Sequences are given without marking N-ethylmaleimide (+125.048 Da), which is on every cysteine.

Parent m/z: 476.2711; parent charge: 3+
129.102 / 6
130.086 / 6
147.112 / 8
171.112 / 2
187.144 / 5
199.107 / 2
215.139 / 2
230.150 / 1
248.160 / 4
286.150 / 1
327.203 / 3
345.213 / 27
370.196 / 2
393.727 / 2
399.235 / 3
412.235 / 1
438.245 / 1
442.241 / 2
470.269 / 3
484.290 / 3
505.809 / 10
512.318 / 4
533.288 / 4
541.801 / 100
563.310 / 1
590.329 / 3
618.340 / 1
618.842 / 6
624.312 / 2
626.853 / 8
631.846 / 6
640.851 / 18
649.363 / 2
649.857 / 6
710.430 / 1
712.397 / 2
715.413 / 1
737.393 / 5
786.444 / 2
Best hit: RELLEAVRDPTK, almost certain
Mass error: -1.8 ppm; Matched intensity: 84%; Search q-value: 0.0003; Neutral mass: 1425.791 Da; Residues whose order the peaks leave open: R1-E2, V7-R8
Marked peaks: 129.102 [y1-18] | 130.086 [y1-17] | 147.112 [y1] | 171.112 [internal AV] | 199.107 [internal PT] | 230.150 [y2-18] | 248.160 [y2] | 286.150 [b2] | 327.203 [y3-18] | 345.213 [y3] | 393.727 [y7^2] | 399.235 [b3] | 442.241 [internal AVRD] | 470.269 [parent-18^3] | 484.290 [b8^2] | 512.318 [b4] | 533.288 [b9-17^2] | 541.801 [b9^2] | 590.329 [b10^2] | 626.853 [y11-18^2] | 631.846 [b11-18^2] | 640.851 [b11^2] | 712.397 [b6] | 715.413 [y6] | 786.444 [y7]

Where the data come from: The study's record names Yarrowia lipolytica and Rhodotorula toruloides. Conditions of this sample: strain: IFO0880; material: cells; method: label-free data-dependent acquisition, Orbitrap Fusion Lumos. Proteolytic enzyme: trypsin. Precursor fragmentation: HCD.